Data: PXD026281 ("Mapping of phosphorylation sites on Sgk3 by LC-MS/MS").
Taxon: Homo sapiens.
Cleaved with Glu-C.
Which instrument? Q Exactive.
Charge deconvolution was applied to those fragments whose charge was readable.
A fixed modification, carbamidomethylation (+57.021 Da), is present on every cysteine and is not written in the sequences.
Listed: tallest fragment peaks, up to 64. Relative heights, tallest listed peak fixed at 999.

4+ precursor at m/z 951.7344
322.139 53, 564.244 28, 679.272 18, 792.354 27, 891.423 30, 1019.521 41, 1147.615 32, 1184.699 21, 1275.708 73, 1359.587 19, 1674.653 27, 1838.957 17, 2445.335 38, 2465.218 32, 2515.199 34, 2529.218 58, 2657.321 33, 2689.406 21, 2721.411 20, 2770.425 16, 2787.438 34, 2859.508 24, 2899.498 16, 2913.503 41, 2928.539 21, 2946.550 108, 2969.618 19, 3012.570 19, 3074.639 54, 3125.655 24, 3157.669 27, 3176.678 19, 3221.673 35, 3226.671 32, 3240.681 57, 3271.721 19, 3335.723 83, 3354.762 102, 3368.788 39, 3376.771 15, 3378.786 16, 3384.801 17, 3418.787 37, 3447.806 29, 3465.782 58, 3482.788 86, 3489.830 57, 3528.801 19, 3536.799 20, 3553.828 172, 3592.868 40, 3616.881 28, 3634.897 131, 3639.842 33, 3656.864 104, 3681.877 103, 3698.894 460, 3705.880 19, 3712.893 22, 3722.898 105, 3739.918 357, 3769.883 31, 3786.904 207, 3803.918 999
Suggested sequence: SYAFNM[Oxidation]KSAVEDEGLKGK[Trimethyl]ISEADKKKVLDKCQE, 40%; else SYAFNM[Oxidation]KSAVEDEGLK[Trimethyl]GKISEADKKKVLDKCQE, 40%
The doubt is over which residue is modified.
Measured neutral mass: 3802.908 Da
Fragment assignments for the leading candidate: 322.139 b3; 564.244 y4; 679.272 y5; 792.354 y6; 891.423 y7; 1019.521 y8; 1147.615 y9; 1275.708 y10; 1359.587 b12; 2445.335 y21; 2465.218 b23-64; 2529.218 b23; 2657.321 b24; 2689.406 y23; 2721.411 b25-64; 2859.508 y25; 2913.503 b26; 2928.539 y26-18; 2946.550 y26; 3012.570 b27; 3074.639 y27; 3125.655 b28; 3157.669 y28-64; 3176.678 b29-64; 3221.673 y28; 3240.681 b29; 3271.721 y29-64; 3335.723 y29; 3368.788 b30; 3418.787 y30-64; 3465.782 y30-17; 3482.788 y30; 3489.830 y31-64; 3528.801 b31; 3536.799 y31-17; 3553.828 y31; 3592.868 b32-64; 3639.842 b32-17; 3656.864 b32; 3698.894 y32-18; 3803.918 precursor